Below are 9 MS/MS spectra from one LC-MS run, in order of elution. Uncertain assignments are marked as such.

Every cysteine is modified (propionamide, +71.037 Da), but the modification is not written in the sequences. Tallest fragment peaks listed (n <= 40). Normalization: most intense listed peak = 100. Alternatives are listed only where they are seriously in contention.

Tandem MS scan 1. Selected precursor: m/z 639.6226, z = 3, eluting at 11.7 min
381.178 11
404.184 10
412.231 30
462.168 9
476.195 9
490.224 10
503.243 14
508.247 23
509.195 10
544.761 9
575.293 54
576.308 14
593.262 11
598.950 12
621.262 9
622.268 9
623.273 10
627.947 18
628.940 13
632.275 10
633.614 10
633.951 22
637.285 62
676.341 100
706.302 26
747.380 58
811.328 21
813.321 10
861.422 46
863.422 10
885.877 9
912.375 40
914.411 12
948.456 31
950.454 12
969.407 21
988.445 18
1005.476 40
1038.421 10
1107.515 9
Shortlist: {"KTDYECTGSNATYHGAK": 0.99}
Precursor error: +4.7 ppm | Intensity explained: 78%
Ion assignments: 412.231 [y4] | 462.168 [internal-ECTG] | 476.195 [b8-H2O++] | 490.224 [b4-H2O] | 503.243 [y10++] | 508.247 [b4] | 544.761 [y11-H2O++] | 575.293 [y5] | 621.262 [b11++] | 632.275 [y12-NH3++] | 633.614 [precursor-H2O+++] | 633.951 [precursor-NH3+++] | 637.285 [b5] | 676.341 [y6] | 747.380 [y7] | 811.328 [b6] | 813.321 [b14-NH3++] | 861.422 [y8] | 885.877 [b16++] | 912.375 [b7] | 948.456 [y9] | 969.407 [b8] | 988.445 [y10-NH3] | 1005.476 [y10] | 1038.421 [b9-H2O]

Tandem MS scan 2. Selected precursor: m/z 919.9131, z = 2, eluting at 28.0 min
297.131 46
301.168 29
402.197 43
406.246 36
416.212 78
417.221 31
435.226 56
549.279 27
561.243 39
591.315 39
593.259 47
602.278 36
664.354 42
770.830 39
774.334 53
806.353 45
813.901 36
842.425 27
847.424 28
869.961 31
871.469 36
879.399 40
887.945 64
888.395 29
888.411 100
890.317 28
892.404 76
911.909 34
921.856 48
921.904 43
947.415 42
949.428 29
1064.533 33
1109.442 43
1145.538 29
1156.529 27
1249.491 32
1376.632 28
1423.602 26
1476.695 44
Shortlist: {"LDAYKADDPTM[+15.9949]GEGPDK": 0.90}
Precursor error: +4.2 ppm | Intensity explained: 18%
Ion assignments: 416.212 [y4] | 591.315 [b5] | 602.278 [y6] | 892.404 [b8] | 947.415 [y9] | 1423.602 [b13]

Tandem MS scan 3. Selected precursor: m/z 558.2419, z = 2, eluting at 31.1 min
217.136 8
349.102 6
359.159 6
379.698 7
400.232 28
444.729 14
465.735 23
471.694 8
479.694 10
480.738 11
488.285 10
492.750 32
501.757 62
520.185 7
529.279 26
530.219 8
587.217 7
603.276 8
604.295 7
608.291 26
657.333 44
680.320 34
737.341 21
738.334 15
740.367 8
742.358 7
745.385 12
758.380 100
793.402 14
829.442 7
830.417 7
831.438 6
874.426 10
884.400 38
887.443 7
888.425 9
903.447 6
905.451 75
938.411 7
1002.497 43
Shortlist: {"GCFECCIK": 0.90}
Precursor error: +7.4 ppm | Intensity explained: 11%
Ion assignments: 608.291 [y4] | 737.341 [y5] | 884.400 [y6]

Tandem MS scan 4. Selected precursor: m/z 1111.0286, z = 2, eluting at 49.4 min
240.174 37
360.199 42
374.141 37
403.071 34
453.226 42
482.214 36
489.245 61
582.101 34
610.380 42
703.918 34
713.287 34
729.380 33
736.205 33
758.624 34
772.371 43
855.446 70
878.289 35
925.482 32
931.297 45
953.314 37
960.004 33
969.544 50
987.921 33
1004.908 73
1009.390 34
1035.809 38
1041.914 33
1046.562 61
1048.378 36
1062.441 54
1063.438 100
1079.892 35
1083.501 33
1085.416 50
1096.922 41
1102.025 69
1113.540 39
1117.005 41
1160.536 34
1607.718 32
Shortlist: {"QPTVTSVCSETSQELAEGQR": 0.60, "FCGAGYLVYFTRPMTMHR": 0.10}
Ion assignments (top candidate): 360.199 [y3] | 489.245 [y4] | 1102.025 [precursor-H2O++] | 1607.718 [y14]

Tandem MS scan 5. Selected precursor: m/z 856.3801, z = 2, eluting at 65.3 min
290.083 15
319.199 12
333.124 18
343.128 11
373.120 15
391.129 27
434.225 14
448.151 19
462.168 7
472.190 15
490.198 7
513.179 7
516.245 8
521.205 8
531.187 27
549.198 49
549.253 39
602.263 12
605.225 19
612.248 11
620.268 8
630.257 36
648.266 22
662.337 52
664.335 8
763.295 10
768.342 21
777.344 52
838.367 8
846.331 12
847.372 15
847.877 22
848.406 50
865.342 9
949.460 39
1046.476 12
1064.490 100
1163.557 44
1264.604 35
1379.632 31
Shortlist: {"SACDTVDTWLDDTAK": 0.99}
Precursor error: +2.9 ppm | Intensity explained: 84%
Ion assignments: 290.083 [internal-CD] | 319.199 [y3] | 333.124 [b3] | 373.120 [internal-CDT-H2O] | 391.129 [internal-CDT] | 434.225 [y4] | 448.151 [b4] | 462.168 [internal-ACDT] | 490.198 [internal-CDTV] | 516.245 [internal-DTWL] | 521.205 [a5] | 531.187 [b5-H2O] | 549.198 [b5] | 549.253 [y5] | 620.268 [a6] | 630.257 [b6-H2O] | 648.266 [b6] | 662.337 [y6] | 763.295 [b7] | 768.342 [y13-H2O++] | 777.344 [y13++] | 846.331 [b8-H2O] | 847.372 [precursor-H2O++] | 847.877 [precursor-H2O++ M+1] | 949.460 [y8] | 1046.476 [y9-H2O] | 1064.490 [y9] | 1163.557 [y10] | 1264.604 [y11] | 1379.632 [y12]

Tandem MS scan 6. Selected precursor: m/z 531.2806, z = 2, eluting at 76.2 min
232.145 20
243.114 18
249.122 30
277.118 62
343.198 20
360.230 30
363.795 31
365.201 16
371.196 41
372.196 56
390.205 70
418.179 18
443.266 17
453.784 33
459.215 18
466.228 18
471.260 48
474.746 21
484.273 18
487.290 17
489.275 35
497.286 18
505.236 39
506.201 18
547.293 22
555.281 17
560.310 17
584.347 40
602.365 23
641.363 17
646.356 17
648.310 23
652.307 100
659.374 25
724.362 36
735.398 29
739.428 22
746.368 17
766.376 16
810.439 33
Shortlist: {"EFLVLGEAPS": 0.98}
Precursor error: +2.4 ppm | Intensity explained: 42%
Ion assignments: 249.122 [a2] | 277.118 [b2] | 360.230 [internal-FLV] | 371.196 [internal-LGEA] | 372.196 [b3-H2O] | 390.205 [b3] | 471.260 [b4-H2O] | 489.275 [b4] | 555.281 [y6-H2O] | 584.347 [b5-H2O] | 602.365 [b5] | 641.363 [b6-H2O] | 659.374 [b6]

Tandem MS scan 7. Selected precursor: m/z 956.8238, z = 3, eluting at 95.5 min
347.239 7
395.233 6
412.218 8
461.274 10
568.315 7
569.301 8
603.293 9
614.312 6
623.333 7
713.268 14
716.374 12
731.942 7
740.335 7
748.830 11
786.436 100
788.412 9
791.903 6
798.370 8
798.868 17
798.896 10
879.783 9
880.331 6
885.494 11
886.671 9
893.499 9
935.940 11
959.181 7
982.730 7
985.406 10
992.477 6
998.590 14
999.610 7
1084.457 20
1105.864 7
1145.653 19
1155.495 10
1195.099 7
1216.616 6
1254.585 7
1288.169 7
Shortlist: {"YNTDAM[+15.9949]TTAVALNNVQFLVPIDGGVTK": 0.90}
Precursor error: +4.2 ppm | Intensity explained: 43%
Ion assignments: 461.274 [y5] | 786.436 [y8] | 885.494 [y9] | 985.406 [b9] | 998.590 [y10] | 1084.457 [b10] | 1145.653 [y11] | 1155.495 [b11]

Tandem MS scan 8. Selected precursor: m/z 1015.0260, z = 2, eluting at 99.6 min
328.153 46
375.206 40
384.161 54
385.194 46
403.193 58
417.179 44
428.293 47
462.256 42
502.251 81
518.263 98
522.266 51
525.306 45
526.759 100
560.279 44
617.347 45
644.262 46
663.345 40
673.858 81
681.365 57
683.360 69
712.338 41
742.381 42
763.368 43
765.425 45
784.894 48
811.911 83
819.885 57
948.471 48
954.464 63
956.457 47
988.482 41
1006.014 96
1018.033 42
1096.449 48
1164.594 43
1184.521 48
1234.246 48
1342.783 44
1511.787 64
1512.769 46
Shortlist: {"SPLPTNESQPLSLFPTGFP": 0.60}
Ion assignments: 403.193 [y4-H2O] | 518.263 [y5] | 954.464 [b9] | 1006.014 [precursor-H2O++] | 1164.594 [b11] | 1511.787 [b14]

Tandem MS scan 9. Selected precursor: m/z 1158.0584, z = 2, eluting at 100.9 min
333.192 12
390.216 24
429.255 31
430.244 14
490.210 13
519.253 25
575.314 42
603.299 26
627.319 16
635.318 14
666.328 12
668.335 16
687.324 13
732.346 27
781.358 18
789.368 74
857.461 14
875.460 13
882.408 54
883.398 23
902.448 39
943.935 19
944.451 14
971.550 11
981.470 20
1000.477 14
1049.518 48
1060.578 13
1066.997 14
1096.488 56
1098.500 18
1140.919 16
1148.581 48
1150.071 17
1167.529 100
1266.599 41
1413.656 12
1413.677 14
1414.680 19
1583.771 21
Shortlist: {"ALMLCEGLFVADVTDFEGWK": 0.99}
Precursor error: +0.4 ppm | Intensity explained: 72%
Ion assignments: 333.192 [y2] | 390.216 [y3] | 429.255 [b4] | 519.253 [y4] | 603.299 [b5] | 666.328 [y5] | 732.346 [b6] | 781.358 [y6] | 789.368 [b7] | 882.408 [y7] | 902.448 [b8] | 943.935 [y16++] | 981.470 [y8] | 1000.477 [y17++] | 1049.518 [b9] | 1096.488 [y9] | 1148.581 [b10] | 1167.529 [y10] | 1266.599 [y11] | 1413.677 [y12] | 1414.680 [y12 M+1] | 1583.771 [y14]

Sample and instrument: Taxonomy: Homo sapiens. Protease: trypsin. Instrument = timsTOF Pro.